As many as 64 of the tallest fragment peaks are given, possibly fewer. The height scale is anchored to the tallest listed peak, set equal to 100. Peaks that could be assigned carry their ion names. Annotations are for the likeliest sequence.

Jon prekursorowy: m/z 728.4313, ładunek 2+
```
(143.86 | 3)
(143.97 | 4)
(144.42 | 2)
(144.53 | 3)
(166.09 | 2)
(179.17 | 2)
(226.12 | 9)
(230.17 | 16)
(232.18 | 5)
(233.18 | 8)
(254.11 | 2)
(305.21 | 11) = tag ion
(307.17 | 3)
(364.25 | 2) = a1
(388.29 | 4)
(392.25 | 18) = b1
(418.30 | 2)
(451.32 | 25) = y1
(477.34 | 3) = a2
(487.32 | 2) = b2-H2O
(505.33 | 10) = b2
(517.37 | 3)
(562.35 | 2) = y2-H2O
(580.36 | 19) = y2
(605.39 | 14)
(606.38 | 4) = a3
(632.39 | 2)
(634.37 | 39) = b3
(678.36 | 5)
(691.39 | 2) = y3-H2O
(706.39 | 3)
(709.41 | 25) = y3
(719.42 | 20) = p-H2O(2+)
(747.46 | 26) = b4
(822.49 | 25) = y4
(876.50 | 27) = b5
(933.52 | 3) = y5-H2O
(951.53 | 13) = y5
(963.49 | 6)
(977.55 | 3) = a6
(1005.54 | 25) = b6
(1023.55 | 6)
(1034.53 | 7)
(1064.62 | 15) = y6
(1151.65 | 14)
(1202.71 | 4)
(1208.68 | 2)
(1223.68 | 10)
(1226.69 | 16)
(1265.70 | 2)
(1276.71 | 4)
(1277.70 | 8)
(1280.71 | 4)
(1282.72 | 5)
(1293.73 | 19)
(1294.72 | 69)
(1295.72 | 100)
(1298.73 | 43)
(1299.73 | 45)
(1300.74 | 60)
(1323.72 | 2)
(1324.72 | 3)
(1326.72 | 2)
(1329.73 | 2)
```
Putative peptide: [TMTpro]-SLEIEEK[TMTpro] (99%)
Mods: a TMTpro tag on the N-terminus and a TMTpro tag on K7 | Molecular formula: C52[13C]14H112N10[15N]4O21 | Calculated mass: 1454.8478 Da | Error: +0.2 ppm

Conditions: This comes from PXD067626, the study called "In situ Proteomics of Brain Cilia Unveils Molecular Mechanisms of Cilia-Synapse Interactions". The biological material was derived from Mus musculus. The sample: extract: streptavidin-enriched biotinylated proteins; fraction: fraction 1. Proteolytic enzyme: trypsin. Fragmentation = HCD.